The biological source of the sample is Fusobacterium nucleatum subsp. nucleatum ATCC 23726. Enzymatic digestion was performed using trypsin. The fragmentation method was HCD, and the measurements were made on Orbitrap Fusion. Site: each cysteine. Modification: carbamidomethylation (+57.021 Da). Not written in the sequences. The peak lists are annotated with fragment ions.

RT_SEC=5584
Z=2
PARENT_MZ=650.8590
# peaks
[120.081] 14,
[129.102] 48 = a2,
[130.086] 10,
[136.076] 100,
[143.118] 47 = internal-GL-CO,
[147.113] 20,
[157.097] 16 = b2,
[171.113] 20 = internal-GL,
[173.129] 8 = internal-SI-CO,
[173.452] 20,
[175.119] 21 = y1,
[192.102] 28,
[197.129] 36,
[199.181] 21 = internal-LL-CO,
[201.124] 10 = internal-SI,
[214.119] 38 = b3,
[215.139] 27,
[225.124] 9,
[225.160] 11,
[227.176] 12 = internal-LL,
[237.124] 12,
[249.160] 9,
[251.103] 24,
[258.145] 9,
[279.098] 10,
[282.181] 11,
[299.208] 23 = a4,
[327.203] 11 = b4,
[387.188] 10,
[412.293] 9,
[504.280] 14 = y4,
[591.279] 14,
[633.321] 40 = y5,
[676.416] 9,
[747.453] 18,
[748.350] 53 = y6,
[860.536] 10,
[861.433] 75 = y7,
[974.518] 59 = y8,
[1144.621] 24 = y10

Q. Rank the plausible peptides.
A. GVGLLLDESIER
Probability correct: 0.99
Also possible: nothing close

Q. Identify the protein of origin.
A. ABC transporter, ATP-binding protein (rbsA, D5RDK3), residues 360 to 371.

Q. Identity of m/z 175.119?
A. The peak at m/z 175.119 is the ion y1, which here means the last residue (R), charge 1+.